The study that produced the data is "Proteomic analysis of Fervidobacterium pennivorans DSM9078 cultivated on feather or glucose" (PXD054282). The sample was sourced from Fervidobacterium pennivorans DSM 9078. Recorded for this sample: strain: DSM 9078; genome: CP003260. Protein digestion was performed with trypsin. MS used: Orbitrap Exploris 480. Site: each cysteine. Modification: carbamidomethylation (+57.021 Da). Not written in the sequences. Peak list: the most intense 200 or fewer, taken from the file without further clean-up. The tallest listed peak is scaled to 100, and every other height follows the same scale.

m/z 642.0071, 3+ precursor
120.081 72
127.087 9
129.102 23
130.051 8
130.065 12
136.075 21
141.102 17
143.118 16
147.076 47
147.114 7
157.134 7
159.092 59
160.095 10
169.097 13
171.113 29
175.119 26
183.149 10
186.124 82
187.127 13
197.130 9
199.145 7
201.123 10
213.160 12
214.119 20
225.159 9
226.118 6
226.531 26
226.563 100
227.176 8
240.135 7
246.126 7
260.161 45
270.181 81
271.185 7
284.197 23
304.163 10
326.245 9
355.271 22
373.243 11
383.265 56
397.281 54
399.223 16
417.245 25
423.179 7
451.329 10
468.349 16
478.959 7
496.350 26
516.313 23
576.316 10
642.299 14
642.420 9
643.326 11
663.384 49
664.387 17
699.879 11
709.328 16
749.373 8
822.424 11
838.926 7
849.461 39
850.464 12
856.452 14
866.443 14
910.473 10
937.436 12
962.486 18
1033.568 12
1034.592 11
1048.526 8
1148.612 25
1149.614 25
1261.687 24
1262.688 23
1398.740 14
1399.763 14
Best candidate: NVNPTHLDALWFVLER (very strong)
Calculated monoisotopic mass: 1923.0003 Da
Mass error: -0.4 ppm
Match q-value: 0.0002
Observed mass: 1922.999 Da
Peaks accounted for: 186.124 a2, 120.081 Imm-F, 159.092 Imm-W, 663.384 y5, 849.461 y6, 175.119 y1, 1148.612 y9, 417.245 y3, 1149.614 y9 iso1, 1261.687 y10, 516.313 y4, 1262.688 y10 iso1, 214.119 b2, 664.387 y5 iso1, 866.443 b15-H2O++, 1398.740 y11, 187.127 a2 iso1, 850.464 y6 iso1, 1033.568 y8, 699.879 y11++, 160.095 Imm-W iso1, 304.163 y2